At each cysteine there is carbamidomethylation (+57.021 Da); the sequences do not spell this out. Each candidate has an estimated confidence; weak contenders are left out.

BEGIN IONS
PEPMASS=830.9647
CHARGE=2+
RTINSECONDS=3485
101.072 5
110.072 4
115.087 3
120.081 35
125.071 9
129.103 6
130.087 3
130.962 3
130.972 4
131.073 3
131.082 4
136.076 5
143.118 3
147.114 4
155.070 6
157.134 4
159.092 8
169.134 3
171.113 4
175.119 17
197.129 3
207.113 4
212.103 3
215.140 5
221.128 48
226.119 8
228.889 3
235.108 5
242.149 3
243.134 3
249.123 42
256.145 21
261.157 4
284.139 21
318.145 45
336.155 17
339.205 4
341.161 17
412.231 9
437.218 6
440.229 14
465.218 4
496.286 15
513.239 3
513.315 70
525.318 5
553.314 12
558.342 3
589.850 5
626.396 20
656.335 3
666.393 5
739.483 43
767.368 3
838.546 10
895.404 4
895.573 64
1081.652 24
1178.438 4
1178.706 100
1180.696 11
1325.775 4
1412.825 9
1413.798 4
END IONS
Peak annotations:
y1 +R: 175.119
y4 +PQL: 513.315
y5 +I: 626.396
y6 +L: 739.483
y7 +V: 838.546
y8 +G: 895.573
y9 +W: 1081.652
y10 +P: 1178.706
y10^2+: 589.850
y11 +F: 1325.775
b2 +TF: 249.123
b3 +S: 336.155
y4-NH3: 496.286
b3-H2O: 318.145
b4-H2O: 465.218
a2: 221.128
internal FS-CO: 207.113
internal PQ: 226.119
internal FS: 235.108
internal QL: 242.149
internal PW-CO: 256.145
internal PW: 284.139
internal IPQ: 339.205
internal PWG: 341.161
internal PWGV: 440.229
internal PWGVL: 553.314
internal PWGVLI: 666.393
imm. Q: 101.072
imm. F: 120.081
imm. W: 159.092
Best candidate: TFSFPWGVLIPQLR, very high, 99%
Modified residues: none
Error: +0.7 ppm
Cleavages seen: 10 of 13
Observed mass: 1659.915 Da
Specificity: one end was not made by the enzyme

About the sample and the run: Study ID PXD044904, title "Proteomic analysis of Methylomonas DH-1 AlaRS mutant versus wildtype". The sample derives from Methylomonas sp. Experimental condition: strain: DH-1; material: cells; medium: nitrate mineral salts medium with 20% methane. Cleavage enzyme: trypsin. Fragmentation: HCD; instrument: Q Exactive Plus.